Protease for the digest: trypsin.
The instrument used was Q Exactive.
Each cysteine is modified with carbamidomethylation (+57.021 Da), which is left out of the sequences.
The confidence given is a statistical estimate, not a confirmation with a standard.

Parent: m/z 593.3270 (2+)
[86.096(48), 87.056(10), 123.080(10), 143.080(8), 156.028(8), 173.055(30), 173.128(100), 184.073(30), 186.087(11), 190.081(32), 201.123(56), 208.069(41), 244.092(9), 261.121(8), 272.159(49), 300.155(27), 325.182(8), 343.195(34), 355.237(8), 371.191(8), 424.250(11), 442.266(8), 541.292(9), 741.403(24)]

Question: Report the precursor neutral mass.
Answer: 1184.639 Da, found by subtracting 1.00728 from the m/z and multiplying the difference by 2.

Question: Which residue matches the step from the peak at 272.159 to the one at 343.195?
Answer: The two peaks differ by 71.036; this matches alanine (A), residue mass 71.037.

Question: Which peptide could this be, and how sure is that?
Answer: SIAAVLADIAANG (prob. 99%)

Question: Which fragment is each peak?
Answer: {"190.081": "y2", "261.121": "y3", "201.123": "b2", "272.159": "b3", "343.195": "b4", "442.266": "b5", "741.403": "b8", "173.055": "y2-NH3", "244.092": "y3-NH3", "325.182": "b4-H2O", "424.250": "b5-H2O", "173.128": "a2", "143.080": "internal AA", "186.087": "internal AN", "300.155": "internal LAD", "371.191": "internal ADIA", "86.096": "imm. L/I", "87.056": "imm. N"}

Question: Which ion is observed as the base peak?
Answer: The ion a2 gives the peak at m/z 173.128; it corresponds to the first 2 residues (SI), charge 1+, minus CO.

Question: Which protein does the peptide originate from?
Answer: Probable cytosol aminopeptidase (pepA, A0A9R0U7J2), residues 487 to 499.

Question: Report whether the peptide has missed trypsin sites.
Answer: It has none.

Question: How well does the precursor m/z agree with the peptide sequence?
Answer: Error in ppm: -0.6 (calculated m/z 593.3273).